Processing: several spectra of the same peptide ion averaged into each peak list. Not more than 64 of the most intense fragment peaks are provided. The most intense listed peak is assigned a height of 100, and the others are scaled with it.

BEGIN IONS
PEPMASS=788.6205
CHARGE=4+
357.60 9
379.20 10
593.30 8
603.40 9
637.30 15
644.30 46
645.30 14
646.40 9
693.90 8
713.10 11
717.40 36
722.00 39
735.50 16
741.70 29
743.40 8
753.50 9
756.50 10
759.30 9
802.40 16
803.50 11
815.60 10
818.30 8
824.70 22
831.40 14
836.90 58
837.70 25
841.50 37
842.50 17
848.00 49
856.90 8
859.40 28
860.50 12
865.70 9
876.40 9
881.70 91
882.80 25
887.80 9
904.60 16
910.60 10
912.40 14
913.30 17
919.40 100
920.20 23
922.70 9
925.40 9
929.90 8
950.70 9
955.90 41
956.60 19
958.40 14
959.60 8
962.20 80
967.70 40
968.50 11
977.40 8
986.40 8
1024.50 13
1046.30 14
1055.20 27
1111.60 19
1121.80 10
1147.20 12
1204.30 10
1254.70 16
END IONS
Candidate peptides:
1. SYQLTAEDFGLTPYHQEQLAGGTPEENR (prob. 90%)
PTMs: none
Theoretical neutral mass: 3150.4530 Da
Share of listed intensity explained: 20%
Protein: Bifunctional protein TrpGD (trpGD, P00904)
Order not fixed by the main ion series: S1-Q3, L4-T5, A6-Q18, P24-R28
Assigned peaks: b_3 at 379.20 | b_5 at 593.30 | y_5 at 644.30 | y_5 M+1 at 645.30 | y_7 at 802.40 | y_8 at 859.40 | y_8 M+1 at 860.50 | y_9-H2O at 912.40 | y_16(2+) or y_9-NH3 at 913.30 | y_25(3+) at 925.40 | b_18(2+) at 1055.20 | b_19(2+) at 1111.60 | b_20(2+) at 1147.20 | b_22(2+) at 1204.30 | b_23(2+) at 1254.70

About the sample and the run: The biological material was derived from Escherichia coli. MS2 fragmentation method: CID. The fragment scans are low resolution (about ±0.5 m/z).